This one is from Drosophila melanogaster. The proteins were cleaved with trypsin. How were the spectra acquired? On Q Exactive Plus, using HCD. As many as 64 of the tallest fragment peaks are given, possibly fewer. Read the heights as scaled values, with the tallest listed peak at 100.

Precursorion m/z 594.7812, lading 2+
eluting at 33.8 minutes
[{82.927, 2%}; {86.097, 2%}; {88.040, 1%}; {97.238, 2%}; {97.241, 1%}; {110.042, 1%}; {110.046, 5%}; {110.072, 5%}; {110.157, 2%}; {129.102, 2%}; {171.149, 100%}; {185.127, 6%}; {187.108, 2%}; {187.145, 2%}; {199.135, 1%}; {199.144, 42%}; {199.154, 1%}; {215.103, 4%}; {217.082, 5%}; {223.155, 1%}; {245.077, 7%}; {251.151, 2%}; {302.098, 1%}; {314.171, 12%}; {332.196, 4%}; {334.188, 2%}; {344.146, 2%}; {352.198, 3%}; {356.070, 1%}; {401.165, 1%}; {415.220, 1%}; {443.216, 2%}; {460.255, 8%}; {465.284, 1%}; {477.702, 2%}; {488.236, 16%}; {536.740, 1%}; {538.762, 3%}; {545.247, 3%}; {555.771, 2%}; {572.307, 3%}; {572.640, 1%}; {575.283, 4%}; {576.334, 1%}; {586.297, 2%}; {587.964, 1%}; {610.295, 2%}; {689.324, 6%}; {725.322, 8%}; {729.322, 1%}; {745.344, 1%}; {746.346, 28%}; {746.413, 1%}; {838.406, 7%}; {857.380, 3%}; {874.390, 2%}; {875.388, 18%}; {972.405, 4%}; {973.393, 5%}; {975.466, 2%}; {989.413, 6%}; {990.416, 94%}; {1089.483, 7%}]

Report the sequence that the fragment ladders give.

A precursor at m/z 594.7812 with charge 2+ means a neutral mass of 1187.548 Da.

y series from the C-terminal end, starting value H2O + H+ (19.018):
y1 185.127: +166.109 = R(+10.01)
y2 332.196: +147.069 = F
y3 460.255: +128.059 = Q
y4 575.283: +115.028 = D
y5 689.324: +114.041 = N
y6 746.346: +57.022 = G
y7 875.388: +129.042 = E
y8 990.416: +115.028 = D
y9 1089.483: +99.067 = V
Subtract the last y ion from the whole peptide (MH+): 99.07 = V

The b-ion series, read from the N-terminus, with a start of 1.007 (one proton):
b2 199.144: +198.137 = a mass that would fit V + V
b3 314.171: +115.027 = D
b4 443.216: +129.045 = E

The matched sequence, VVDEGNDQFR[Label:13C(6)15N(4)], has a theoretical mass of 1187.545 Da.

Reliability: 0.99
Labelled peaks:
y1 +R[Label:13C(6)15N(4)] 185.13
y2 +F 332.20
y3 +Q 460.26
y4 +D 575.28
y5 +N 689.32
y6 +G 746.35
y7 +E 875.39
y8 +D 990.42
y9 +V 1089.48
y9^2+ 545.25
b2 +VV 199.14
b3 +D 314.17
b4 +E 443.22
y6-NH3 729.32
y8-H2O 972.41
y8-NH3 973.39
a2 171.15
a4 415.22
internal VD-CO 187.11
internal VD 215.10
internal DE-CO 217.08
internal DE 245.08
internal DEG 302.10
internal VDE 344.15
internal VDEG 401.17
immonium D 88.04